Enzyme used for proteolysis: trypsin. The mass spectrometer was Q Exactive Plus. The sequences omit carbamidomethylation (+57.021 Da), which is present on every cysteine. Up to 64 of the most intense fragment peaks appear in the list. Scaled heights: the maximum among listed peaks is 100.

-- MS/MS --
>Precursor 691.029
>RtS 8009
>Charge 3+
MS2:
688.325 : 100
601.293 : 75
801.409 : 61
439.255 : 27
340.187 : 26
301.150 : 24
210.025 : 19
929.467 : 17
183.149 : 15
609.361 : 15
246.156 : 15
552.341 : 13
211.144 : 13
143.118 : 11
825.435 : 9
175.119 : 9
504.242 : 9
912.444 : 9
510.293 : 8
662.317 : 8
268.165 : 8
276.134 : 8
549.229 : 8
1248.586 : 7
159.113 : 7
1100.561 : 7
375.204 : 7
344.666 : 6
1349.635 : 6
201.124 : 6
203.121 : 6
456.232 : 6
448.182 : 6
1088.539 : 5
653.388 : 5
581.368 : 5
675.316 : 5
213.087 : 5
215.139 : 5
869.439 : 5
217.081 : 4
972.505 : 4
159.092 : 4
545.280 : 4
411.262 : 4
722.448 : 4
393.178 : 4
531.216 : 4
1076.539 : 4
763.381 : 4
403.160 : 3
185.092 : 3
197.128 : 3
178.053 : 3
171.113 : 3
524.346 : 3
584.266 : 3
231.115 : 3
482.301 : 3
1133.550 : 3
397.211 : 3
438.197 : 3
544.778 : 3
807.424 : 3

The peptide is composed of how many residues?
19 amino acid residues.

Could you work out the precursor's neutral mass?
2070.065 Da [(m/z − 1.00728) × 3].

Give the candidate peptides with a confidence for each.
1. GLPLEVITN(deam)GFQISPEEAR (98%)

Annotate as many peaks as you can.
175.119: y(1) | 246.156: y(2) | 504.242: y(4) | 601.293: y(5) | 301.150: y(5)²⁺ | 688.325: y(6) | 344.666: y(6)²⁺ | 801.409: y(7) | 929.467: y(8) | 1076.539: y(9) | 1133.550: y(10) | 1248.586: y(11) | 1349.635: y(12) | 675.316: y(12)²⁺ | 171.113: b(2) | 268.165: b(3) | 510.293: b(5) | 609.361: b(6) | 722.448: b(7) | 584.266: y(5)-NH3 | 912.444: y(8)-NH3 | 456.232: y(8)-H2O²⁺ | 143.118: a(2) | 581.368: a(6) | 183.149: int. LP-CO | 185.092: int. SP | 197.128: int. IT-H2O | 201.124: int. IS | 211.144: int. LP | 215.139: int. IT | 217.081: int. TN(deam) | 276.134: int. FQ | 340.187: int. PLE | 439.255: int. PLEV | 448.182: int. N(deam)GFQ | 552.341: int. PLEVI | 653.388: int. PLEVIT

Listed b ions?
b2, b3, b5, b6 and b7.

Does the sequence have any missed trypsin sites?
No, none.

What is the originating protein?
12S seed storage protein CRA1 (CRA1, P15455), residues 426 to 444; it is shared, with other genes numbering 5.

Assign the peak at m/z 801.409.
Peak at m/z 801.409, assigned y(7): the last 7 residues (ISPEEAR), charge 1+.